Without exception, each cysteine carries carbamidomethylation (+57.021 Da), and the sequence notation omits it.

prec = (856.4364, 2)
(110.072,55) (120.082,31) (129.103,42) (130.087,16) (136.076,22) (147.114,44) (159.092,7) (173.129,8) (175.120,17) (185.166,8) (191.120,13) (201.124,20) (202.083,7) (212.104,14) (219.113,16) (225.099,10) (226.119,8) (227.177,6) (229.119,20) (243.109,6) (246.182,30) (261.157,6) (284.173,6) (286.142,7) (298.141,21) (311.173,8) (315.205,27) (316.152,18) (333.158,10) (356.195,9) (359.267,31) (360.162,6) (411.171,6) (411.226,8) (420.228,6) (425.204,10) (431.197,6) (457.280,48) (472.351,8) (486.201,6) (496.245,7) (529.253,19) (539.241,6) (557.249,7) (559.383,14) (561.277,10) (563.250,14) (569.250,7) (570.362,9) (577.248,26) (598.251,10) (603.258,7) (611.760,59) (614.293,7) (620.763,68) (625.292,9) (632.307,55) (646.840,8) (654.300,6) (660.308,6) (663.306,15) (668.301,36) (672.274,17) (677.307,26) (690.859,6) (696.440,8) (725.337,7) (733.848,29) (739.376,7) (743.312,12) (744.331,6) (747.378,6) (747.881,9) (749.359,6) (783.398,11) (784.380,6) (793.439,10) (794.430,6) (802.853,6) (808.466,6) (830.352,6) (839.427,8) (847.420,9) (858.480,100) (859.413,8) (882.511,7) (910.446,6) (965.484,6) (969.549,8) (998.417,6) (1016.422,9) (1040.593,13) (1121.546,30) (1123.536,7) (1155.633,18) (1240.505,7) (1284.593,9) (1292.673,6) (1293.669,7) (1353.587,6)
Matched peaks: y(1) +K = 147.11 | y(2) +V = 246.18 | y(3) +L = 359.27 | y(4) +I = 472.35 | y(5) +S = 559.38 | y(6) +H = 696.44 | y(7) +W = 882.51 | y(8) +S = 969.55 | y(9) +A = 1040.59 | y(10) +D = 1155.63 | y(11) +H = 1292.67 | y(11)^2 = 646.84 | y(13)^2 +NS = 747.38 | b(2) +FA = 219.11 | b(3) +N = 333.16 | b(5) +SH = 557.25 | b(6) +D = 672.27 | b(7) +A = 743.31 | b(8) +S = 830.35 | b(9) +W = 1016.42 | b(10)^2 +H = 577.25 | b(11) +S = 1240.51 | b(11)^2 = 620.76 | b(12) +I = 1353.59 | b(12)^2 = 677.31 | b(13)^2 +L = 733.85 | y(1)-18 = 129.10 | y(1)-17 = 130.09 | b(5)-18 = 539.24 | b(9)-18 = 998.42 | b(11)-18^2 = 611.76 | b(12)-18^2 = 668.30 | b(13)-17^2 = 725.34 | a(2) = 191.12 | a(5) = 529.25 | precursor-18^2 = 847.42 | SI-28 internal = 173.13 | SI internal = 201.12 | NS internal = 202.08 | SH internal = 225.10 | IL internal = 227.18 | Imm-H = 110.07 | Imm-F = 120.08 | Imm-W = 159.09 | y(13)^2 13C = 747.88 | y(11) 13C = 1293.67
Proposed peptide: FANSHDASWHSILVK (secure)
Mods: none
Explained intensity: 54%
Backbone bonds with an ion: 13 of 14
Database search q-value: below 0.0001
From protein: Phosphatidyl synthase (SRG1, A0A1D8PNE5)
Residues: 468-482
Species: Candida albicans
Measured neutral mass: 1710.858 Da
Residues the ladder does not order: F1-A2

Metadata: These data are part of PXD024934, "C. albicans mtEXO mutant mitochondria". The sample was obtained from Candida albicans. Digest: trypsin. Fragmentation: HCD; instrument: LTQ Orbitrap Elite.